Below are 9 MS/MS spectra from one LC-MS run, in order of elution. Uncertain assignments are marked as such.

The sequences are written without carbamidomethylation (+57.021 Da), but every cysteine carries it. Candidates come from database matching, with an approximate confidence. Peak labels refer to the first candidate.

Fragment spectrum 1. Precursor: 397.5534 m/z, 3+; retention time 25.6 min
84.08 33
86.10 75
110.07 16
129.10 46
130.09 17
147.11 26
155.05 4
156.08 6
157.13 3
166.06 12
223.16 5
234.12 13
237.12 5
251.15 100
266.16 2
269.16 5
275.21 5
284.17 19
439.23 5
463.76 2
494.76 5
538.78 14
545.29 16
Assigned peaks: none made
Possible sequences: none found
Precursor neutral mass: 1189.638 Da

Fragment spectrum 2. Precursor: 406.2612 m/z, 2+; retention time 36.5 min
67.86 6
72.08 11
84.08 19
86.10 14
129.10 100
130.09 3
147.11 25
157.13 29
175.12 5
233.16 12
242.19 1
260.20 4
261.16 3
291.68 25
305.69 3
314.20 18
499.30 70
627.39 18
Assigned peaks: none made
Possible sequences: none found
Precursor neutral mass: 810.508 Da

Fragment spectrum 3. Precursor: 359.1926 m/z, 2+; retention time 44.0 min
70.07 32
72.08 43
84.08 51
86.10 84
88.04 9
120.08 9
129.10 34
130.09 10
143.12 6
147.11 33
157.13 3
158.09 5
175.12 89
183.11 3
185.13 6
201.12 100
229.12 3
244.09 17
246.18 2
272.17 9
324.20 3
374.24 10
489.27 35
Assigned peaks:
* 147.11 = y(1)+ +K
* 246.18 = y(2)+ +V
* 374.24 = y(4)+ +GA
* 489.27 = y(5)+ +D
* 229.12 = b(2)+ +DL
* 129.10 = y(1)-H2O+
* 130.09 = y(1)-NH3+
* 88.04 = a(1)+
* 201.12 = a(2)+
* 244.09 = internal DGA
* 72.08 = imm(V)
* 84.08 = imm(K-NH3)
* 86.10 = imm(L/I)
Possible sequences:
1) DLDGAVK, moderate, 75%
Precursor neutral mass: 716.371 Da

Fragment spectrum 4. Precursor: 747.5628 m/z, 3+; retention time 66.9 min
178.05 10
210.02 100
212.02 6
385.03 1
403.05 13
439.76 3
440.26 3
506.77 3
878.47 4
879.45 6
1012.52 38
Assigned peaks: none made
Possible sequences: no confident match
Precursor neutral mass: 2239.667 Da

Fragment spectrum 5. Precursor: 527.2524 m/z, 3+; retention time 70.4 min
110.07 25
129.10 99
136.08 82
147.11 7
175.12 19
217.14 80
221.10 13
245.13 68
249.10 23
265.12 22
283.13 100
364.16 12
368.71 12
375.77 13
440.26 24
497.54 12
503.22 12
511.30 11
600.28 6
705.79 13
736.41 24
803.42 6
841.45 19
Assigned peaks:
* 147.11 = y(1)+ +K
* 600.28 = b(7)+
* 129.10 = y(1)-H2O+
* 136.08 = imm(Y)
Possible sequences:
1) QAAGNSADRQAEYAK, low, 60%
Precursor neutral mass: 1578.735 Da

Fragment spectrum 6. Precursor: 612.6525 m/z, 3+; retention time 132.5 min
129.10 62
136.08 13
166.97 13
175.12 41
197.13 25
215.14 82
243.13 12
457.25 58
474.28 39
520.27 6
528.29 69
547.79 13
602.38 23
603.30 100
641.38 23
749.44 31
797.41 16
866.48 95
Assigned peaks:
* 175.12 = y(1)+ +R
* 457.25 = y(4)+ +GPQ
* 528.29 = y(5)+ +A
* 641.38 = y(6)+ +L
* 866.48 = y(8)+ +PQ
* 797.41 = y(14)++
* 243.13 = b(2)+ +EL
* 215.14 = a(2)+
* 136.08 = imm(Y)
Possible sequences:
1) ELANYEHLPQLAGPQR, high, 90%
Precursor mass error: +1.7 ppm
Explained intensity: 57%
From protein: Cell division protein FtsQ (ftsQ, Q88N73)
Precursor neutral mass: 1834.936 Da

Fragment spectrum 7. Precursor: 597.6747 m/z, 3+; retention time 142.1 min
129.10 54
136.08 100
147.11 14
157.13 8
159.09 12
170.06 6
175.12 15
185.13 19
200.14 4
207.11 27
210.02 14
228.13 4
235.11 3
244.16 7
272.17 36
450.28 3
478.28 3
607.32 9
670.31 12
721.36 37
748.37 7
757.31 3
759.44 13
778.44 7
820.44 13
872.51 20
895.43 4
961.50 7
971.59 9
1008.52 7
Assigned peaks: none made
Possible sequences: not identified
Precursor neutral mass: 1790.002 Da

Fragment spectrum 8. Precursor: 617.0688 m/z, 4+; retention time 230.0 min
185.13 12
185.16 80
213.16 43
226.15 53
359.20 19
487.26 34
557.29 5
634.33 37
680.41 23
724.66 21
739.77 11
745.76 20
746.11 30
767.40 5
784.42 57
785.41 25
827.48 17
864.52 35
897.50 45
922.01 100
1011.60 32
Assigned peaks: none made
Possible sequences: unidentified
Precursor neutral mass: 2464.246 Da

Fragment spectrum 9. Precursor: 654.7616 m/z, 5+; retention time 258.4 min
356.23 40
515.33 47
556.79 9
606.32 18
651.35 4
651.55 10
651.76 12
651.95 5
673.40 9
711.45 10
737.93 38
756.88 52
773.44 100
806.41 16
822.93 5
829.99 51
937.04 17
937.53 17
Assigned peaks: none made
Possible sequences: unidentified
Precursor neutral mass: 3268.772 Da

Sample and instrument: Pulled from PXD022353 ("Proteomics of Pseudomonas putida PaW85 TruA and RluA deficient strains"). The sample is from Pseudomonas putida KT2440. Sample conditions: strain: PaW85 (KT2440 isogenic); material: whole cells; genotype: rluA deletion; medium: M9 glucose + casamino acids; time: mid-log phase. The proteins underwent trypsin digestion. Instrument of acquisition: LTQ Orbitrap XL.